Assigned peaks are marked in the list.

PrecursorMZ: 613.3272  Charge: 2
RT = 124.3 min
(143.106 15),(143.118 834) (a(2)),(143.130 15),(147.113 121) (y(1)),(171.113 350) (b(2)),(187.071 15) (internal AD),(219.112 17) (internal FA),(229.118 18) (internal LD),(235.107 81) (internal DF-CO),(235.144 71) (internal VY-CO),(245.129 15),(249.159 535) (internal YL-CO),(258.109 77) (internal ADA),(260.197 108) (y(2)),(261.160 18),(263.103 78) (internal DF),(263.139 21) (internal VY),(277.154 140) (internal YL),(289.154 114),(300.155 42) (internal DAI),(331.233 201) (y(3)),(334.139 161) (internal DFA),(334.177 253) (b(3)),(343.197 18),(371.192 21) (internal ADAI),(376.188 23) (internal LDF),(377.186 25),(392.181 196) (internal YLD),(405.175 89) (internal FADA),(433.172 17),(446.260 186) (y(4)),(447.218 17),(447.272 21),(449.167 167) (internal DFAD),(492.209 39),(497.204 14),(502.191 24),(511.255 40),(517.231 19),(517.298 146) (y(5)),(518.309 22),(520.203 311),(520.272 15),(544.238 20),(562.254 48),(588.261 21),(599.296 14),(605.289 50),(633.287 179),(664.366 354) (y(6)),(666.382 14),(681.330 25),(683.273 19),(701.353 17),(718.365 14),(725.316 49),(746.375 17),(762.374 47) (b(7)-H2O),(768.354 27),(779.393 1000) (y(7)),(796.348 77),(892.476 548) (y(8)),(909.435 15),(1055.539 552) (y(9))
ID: AVYLDFADAIK, probability 0.99
Modified residues: none | Theoretical neutral mass: 1224.6390 Da | Bond coverage: 9 of 10 | Protein match: succinate dehydrogenase (sdhA, Q6MRQ0) | Protein positions: 355-365 | Neutral mass: 1224.640 Da | Residues whose order the peaks leave open: A1-V2

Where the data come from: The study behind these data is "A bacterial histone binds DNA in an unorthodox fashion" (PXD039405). Conditions of this sample: organism: Bdellovibrio bacteriovorus; material: cells; extract: whole cell extract; method: Q Exactive, HCD, 120 min gradient. The peptides come from proteins digested with trypsin. Spectra were acquired by HCD fragmentation.